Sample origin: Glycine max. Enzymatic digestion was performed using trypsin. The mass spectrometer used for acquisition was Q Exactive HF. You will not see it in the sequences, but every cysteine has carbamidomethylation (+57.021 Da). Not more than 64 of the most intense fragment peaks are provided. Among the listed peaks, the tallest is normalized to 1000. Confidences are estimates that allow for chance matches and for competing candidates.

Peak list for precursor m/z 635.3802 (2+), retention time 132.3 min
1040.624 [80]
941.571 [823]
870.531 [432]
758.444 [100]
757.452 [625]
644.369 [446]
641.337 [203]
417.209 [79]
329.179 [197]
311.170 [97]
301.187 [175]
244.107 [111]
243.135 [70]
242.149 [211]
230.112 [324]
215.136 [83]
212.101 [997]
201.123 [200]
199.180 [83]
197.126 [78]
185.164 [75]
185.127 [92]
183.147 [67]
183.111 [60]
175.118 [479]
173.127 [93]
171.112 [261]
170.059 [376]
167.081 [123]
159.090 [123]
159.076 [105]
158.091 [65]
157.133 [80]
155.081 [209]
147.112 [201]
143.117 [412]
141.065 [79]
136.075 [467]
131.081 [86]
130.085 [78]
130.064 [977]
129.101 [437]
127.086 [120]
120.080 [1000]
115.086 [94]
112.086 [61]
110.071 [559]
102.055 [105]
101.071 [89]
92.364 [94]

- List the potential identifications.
  ASAVALLNELLR
Estimated confidence: 99%

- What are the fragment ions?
  102.055,immonium E
112.086,immonium R-NH3
131.081,a2
141.065,b2-H2O
158.091,y1-NH3
159.076,b2
175.118,y1
212.101,b3-H2O
230.112,b3
242.149,internal-AVA
301.187,a4
311.170,b4-H2O
329.179,b4
644.369,y5
757.452,y6
870.531,y7
941.571,y8

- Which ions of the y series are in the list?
  y1, y5, y6, y7 and y8.